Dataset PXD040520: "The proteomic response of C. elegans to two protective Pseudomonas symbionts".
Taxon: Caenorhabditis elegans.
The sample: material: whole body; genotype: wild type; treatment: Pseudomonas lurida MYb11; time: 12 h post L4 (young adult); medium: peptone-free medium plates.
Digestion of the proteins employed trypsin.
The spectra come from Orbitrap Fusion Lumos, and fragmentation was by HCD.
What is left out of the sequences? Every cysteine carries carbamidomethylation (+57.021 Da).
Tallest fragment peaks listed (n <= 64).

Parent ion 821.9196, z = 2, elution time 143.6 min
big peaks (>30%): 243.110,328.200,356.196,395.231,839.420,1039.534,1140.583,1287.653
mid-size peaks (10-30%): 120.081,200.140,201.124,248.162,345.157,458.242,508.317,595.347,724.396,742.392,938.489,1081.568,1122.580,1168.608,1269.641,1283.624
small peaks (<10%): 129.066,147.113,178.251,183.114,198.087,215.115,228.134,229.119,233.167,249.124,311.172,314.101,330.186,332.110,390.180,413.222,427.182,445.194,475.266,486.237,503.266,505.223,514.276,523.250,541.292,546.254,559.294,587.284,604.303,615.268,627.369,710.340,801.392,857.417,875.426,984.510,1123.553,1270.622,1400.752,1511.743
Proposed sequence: GANLFTTVDESIFTK (high, 99%)
Elemental formula: C74H115N17O25 | Monoisotopic mass: 1641.8250 Da | Mass error: -0.2 ppm | Explained intensity: 74% | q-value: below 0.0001 | Taxon: Caenorhabditis elegans | Measured neutral mass: 1641.825 Da | Residues the ladder does not order: G1-A2
Ion assignments:
120.081: imm. F
129.066: b2
147.113: y1
183.114: int TV-H2O
200.140: int NL-CO
201.124: int TV
215.115: a3
228.134: int NL
243.110: b3
248.162: y2
249.124: int FT
314.101: int DES-H2O
328.200: a4
332.110: int DES
356.196: b4
395.231: y3
445.194: int TVDE
475.266: a5
486.237: b5-NH3
503.266: b5
508.317: y4
587.284: b6-NH3
595.347: y5
724.396: y6
839.420: y7
938.489: y8
1039.534: y9
1122.580: y10-H2O
1123.553: y10-NH3
1140.583: y10
1269.641: y11-H2O
1270.622: y11-NH3
1287.653: y11
1400.752: y12
Likely also present: NQFDLSTFDIDSPEIDLTHTR/3 at m/z 822.06, with b3 390.180, y4 514.276, y6 742.392, y8 984.510, y9 1081.568, y10 1168.608, y11 1283.624, y13 1511.743